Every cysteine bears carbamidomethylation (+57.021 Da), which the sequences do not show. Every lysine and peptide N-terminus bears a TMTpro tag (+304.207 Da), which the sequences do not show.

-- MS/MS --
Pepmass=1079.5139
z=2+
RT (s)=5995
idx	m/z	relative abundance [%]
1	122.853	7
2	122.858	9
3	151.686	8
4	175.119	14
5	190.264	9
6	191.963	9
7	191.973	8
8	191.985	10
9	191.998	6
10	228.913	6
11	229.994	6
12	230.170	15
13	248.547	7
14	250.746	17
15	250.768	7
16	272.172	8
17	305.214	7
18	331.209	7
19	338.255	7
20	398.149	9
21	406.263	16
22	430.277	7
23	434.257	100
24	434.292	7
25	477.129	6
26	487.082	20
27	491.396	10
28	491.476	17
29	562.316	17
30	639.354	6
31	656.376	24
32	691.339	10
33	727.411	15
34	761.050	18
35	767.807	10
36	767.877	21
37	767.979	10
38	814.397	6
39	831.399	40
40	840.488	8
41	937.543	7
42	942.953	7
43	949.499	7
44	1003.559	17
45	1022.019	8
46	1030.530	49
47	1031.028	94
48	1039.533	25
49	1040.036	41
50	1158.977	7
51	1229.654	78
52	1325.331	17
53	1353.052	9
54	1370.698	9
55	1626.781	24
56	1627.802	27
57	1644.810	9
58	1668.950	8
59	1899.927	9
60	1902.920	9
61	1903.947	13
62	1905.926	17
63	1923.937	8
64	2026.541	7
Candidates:
#1 EPCGT[+79.9663]PEYLAPEVVGR: 99%
Modified residues: phosphorylation on T5
Calculated monoisotopic mass: 2157.0138 Da
Error: -0.3 ppm
Intensity explained: 49%
Cleavages seen: 10 of 15
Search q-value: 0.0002
Observed mass: 2157.013 Da
Stretches of unproven order: P2-C3, G4-T5, P6-E7, P11-E12, V14-G15
Annotation: b1 = 434.257, parent-H3PO4^2+ isotope = 1031.028, y11 = 1229.654, parent-H3PO4^2+ = 1030.530, b5-H3PO4 = 831.399, y6 = 656.376, y15-H3PO4 = 1626.781, y9 = 1003.559, a1 = 406.263, y7 = 727.411, y1 = 175.119, b3 = 691.339, y8 = 840.488, cleaved tag = 305.214, y3 = 331.209, y4 = 430.277

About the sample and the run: Biological source: Mus musculus. Recorded for this sample: material: whole brain; time: postnatal day 21; extract: phosphopeptide immunoaffinity enrichment. enzyme=trypsin. Spectra were recorded on Orbitrap Fusion using HCD fragmentation.